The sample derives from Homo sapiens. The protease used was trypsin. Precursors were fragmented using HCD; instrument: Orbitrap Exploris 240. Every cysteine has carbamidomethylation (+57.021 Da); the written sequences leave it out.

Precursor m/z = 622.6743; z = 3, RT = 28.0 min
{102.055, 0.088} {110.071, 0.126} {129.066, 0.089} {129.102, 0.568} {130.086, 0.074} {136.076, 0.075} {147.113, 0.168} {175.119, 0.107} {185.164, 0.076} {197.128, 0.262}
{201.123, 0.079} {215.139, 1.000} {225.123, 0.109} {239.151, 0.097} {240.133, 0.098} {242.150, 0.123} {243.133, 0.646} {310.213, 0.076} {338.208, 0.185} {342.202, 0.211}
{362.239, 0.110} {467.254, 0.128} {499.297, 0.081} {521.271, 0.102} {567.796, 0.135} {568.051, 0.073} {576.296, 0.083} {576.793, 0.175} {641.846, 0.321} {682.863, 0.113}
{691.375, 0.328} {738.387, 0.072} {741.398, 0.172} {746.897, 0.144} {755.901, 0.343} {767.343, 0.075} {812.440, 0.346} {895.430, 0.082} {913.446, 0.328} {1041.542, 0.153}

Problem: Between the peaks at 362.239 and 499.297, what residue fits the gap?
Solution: Measured gap 137.058 versus residue mass 137.059: a match to histidine (H).

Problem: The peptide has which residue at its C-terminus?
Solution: Residue: lysine (K).

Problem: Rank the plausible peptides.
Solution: EIIEVLQKGDGNAHSKK (0.99)

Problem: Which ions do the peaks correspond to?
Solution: a2 = 215.139, b2 = 243.133, y1-H2O = 129.102, y15²⁺ = 812.440, y14²⁺ = 755.901, y13²⁺ = 691.375, y9 = 913.446, y12²⁺ = 641.846, internal IEV = 342.202, b3-H2O = 338.208, y11-NH3²⁺ = 576.793, y7 = 741.398, y1 = 147.113, y10 = 1041.542, y14-H2O²⁺ = 746.897, b4-H2O = 467.254, imm H = 110.071, internal LQ = 242.150, y13-NH3²⁺ = 682.863, y3 = 362.239, b2-H2O = 225.123, y10²⁺ = 521.271, a1 = 102.055, y11-H2O²⁺ = 576.296, y9-H2O = 895.430, y4 = 499.297, y1-NH3 = 130.086

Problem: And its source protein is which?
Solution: Pumilio homolog 3 (PUM3, Q15397), residues 457 to 473.

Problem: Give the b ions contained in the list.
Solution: b2.

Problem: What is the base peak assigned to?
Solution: For m/z 215.139, the assignment is a2: the first 2 residues (EI), charge 1+, minus CO.